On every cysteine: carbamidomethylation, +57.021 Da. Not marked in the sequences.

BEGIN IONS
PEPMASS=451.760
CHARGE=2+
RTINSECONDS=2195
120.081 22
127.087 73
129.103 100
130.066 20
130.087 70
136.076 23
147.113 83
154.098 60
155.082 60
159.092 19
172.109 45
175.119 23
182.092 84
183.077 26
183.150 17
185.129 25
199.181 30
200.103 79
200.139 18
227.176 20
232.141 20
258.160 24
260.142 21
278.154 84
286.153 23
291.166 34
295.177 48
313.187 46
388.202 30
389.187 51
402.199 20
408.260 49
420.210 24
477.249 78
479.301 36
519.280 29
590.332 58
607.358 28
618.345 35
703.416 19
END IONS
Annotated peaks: 147.113 is y1 +K, 278.154 is y2 +M, 477.249 is y4 +AQ, 590.332 is y5 +L, 703.416 is y6 +L, 200.103 is b2 +QA, 313.187 is b3 +L, 129.103 is y1-H2O, 130.087 is y1-NH3, 260.142 is y2-H2O, 388.202 is y3-H2O, 389.187 is y3-NH3, 182.092 is b2-H2O, 183.077 is b2-NH3, 295.177 is b3-H2O, 408.260 is b4-H2O, 479.301 is b5-H2O, 607.358 is b6-H2O, 172.109 is a2, 185.129 is int AL, 199.181 is int LL-CO, 227.176 is int LL
Likeliest peptide: QALLAQMK (0.99)
Calculated mass: 901.5055 Da
Intensity explained: 67%
Cleavages seen: 5 of 7
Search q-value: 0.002
From protein: Xaa-Pro aminopeptidase (pepP, B4F0P2)
Residues: 11-18
Taxon: Proteus mirabilis

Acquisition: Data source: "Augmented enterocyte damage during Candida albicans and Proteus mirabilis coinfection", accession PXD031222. The study covers Candida albicans and Proteus mirabilis HI4320. Proteins were digested with trypsin. The peptides were measured on Q Exactive HF.